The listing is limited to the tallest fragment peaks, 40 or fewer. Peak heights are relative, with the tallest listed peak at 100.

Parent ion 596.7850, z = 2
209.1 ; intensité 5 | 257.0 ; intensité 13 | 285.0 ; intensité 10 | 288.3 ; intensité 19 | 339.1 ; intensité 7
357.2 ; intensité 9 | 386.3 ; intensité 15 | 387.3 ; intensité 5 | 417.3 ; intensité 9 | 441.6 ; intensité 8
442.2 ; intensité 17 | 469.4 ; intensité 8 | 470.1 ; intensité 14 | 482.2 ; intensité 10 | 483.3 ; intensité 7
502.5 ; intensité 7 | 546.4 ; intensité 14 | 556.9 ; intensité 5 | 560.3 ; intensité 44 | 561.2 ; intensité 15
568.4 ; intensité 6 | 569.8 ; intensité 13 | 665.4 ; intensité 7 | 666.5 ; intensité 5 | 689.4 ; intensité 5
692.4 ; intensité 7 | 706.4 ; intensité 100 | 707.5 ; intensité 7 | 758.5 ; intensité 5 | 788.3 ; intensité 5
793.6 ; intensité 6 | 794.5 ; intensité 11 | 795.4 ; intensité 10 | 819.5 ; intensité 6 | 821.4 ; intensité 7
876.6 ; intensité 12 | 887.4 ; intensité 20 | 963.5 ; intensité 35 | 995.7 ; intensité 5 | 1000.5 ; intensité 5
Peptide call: QTSGIC(cam)EELR
Estimated confidence: 99%
Modifications: carbamidomethylation on C6
Chemical formula: C47H81N15O19S
Error: +0.1 ppm
Matched intensity: 51%
Cleavages seen: 7 of 9
Protein: Glycerol kinase (glpK, P18157)
Protein's organism: Bacillus subtilis
Measured neutral mass: 1191.555 Da
Fragment matches: 288.3 = y2+, 417.3 = y3+, 546.4 = y4+, 706.4 = y5+, 819.5 = y6+, 876.6 = y7+, 963.5 = y8+, 482.2 = y8++, 689.4 = y5-NH3+, 357.2 = b4-NH3+, 469.4 = b5-H2O+, 758.5 = b7-H2O+, 887.4 = b8-H2O+, 1000.5 = b9-H2O+, 707.5 = y5+ isotope

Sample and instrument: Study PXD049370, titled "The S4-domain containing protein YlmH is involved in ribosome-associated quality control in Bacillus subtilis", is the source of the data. Sample origin: Bacillus subtilis subsp. subtilis str. 168. The study looks for new ribosome rescue factors in Bacillus subtilis and identifies YlmH as a ribosome-associated quality control factor. Proteomics of anti-FLAG pull-downs (YlmH-FLAG, other tagged proteins and an untagged control) confirmed that YlmH co-purifies with 50S ribosomal subunit proteins. Experimental condition: strain: 168; material: cells; medium: LB; extract: anti-FLAG affinity pull-down, in-gel tryptic digest. Proteolytic enzyme: trypsin. MS/MS acquired on Q Exactive Plus. Fragment masses are of low resolution, good to about 0.5 m/z.